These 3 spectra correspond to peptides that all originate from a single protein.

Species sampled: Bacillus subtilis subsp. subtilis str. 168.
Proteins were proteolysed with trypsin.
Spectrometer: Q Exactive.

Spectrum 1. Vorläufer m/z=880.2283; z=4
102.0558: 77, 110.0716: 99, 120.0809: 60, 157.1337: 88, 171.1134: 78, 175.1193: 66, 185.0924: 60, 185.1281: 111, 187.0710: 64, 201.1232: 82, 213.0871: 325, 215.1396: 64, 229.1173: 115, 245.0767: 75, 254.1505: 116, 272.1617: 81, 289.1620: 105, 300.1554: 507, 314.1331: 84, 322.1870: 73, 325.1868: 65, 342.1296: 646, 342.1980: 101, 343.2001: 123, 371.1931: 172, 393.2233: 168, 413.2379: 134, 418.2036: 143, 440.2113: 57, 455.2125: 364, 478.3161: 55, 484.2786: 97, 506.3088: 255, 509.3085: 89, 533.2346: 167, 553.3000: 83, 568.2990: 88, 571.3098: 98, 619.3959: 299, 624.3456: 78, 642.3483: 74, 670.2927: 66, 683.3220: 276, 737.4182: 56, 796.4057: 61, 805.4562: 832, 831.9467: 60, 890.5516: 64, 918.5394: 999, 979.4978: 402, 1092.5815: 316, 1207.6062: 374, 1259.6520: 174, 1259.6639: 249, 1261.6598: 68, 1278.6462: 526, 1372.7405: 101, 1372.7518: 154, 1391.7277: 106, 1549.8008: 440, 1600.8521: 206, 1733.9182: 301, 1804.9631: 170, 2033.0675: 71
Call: LAHALLGELPDELLDLAAIGTIADLVPLHDENR
Conf.: very strong
Also possible: none
Peak assignments:
102.0558: Imm-E
110.0716: Imm-H
157.1337: a(2)
171.1134: internal LG
175.1193: y(1)
185.0924: internal PD-CO
185.1281: b(2)
187.0710: internal GE
201.1232: internal LD-CO
213.0871: internal PD
215.1396: internal TI
229.1173: internal LD
245.0767: internal DE
254.1505: internal IGT-H2O
272.1617: internal IGT
289.1620: y(2)
300.1554: internal LGE
322.1870: b(3)
342.1296: internal PDE
343.2001: internal AIGT
371.1931: internal DLAA
393.2233: b(4)
413.2379: internal LLGE
418.2036: y(3)
455.2125: internal ELPD
478.3161: a(5)
506.3088: b(5)
533.2346: y(4)
568.2990: internal PDELL
619.3959: b(6)
670.2927: y(5)
683.3220: internal PDELLD
805.4562: b(8)
831.9467: y(15)++
890.5516: a(9)
918.5394: b(9)
979.4978: y(8)
1092.5815: y(9)
1207.6062: y(10)
1259.6639: b(12)
1278.6462: y(11)
1372.7518: b(13)
1391.7277: y(12)
1549.8008: y(14)
1600.8521: b(15)
1733.9182: y(16)
1804.9631: y(17)
2033.0675: y(19)

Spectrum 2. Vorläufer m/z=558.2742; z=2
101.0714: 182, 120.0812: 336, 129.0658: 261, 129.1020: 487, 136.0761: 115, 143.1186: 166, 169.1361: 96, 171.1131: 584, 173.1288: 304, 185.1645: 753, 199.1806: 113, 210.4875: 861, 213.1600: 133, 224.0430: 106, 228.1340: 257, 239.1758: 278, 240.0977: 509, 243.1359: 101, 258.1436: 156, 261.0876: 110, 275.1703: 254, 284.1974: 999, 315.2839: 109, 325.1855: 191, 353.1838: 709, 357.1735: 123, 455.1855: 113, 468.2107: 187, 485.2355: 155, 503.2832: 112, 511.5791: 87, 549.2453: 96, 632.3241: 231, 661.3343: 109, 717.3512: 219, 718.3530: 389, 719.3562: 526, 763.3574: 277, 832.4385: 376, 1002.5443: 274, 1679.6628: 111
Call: [-17.0265]-QQLMELDQK
Conf.: very strong
Also possible: none
Peak assignments:
101.0714: Imm-Q
129.1020: y(1)-H2O
240.0977: b(2)
243.1359: y(4)-H2O++
258.1436: y(2)-NH3
275.1703: y(2)
325.1855: a(3)
353.1838: b(3)
357.1735: internal LDQ
503.2832: y(4)
632.3241: y(5)
763.3574: y(6)

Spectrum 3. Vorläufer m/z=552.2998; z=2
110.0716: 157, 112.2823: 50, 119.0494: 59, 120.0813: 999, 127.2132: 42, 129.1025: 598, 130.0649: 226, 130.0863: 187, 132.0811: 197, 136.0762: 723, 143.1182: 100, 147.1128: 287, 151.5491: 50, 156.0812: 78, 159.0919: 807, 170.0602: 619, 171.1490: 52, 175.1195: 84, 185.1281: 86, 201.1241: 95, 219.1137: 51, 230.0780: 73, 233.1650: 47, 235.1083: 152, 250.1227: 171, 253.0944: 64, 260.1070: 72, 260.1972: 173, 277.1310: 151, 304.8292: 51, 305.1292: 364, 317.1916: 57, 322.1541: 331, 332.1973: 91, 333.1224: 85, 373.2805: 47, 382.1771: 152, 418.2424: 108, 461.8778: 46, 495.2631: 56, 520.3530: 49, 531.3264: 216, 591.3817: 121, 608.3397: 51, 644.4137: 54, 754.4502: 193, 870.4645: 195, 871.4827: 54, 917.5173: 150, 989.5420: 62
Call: WYYAFLLK
Conf.: very strong
Also possible: none
Peak assignments:
120.0813: Imm-F
129.1025: y(1)-H2O
130.0863: y(1)-NH3
136.0762: Imm-Y
147.1128: y(1)
159.0919: Imm-W
219.1137: internal AF
235.1083: internal YA
260.1972: y(2)
322.1541: a(2)
332.1973: internal AFL
373.2805: y(3)
382.1771: internal YAF
495.2631: internal YAFL
520.3530: y(4)
591.3817: y(5)
754.4502: y(6)
917.5173: y(7)

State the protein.
Single-stranded-DNA-specific exonuclease RecJ (recJ, O32044).

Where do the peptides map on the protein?
LAHALLGELPDELLDLAAIGTIADLVPLHDENR (206-238), WYYAFLLK (676-683), QQLMELDQK (748-756).

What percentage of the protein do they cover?
Covered residues: 50/786 (6%).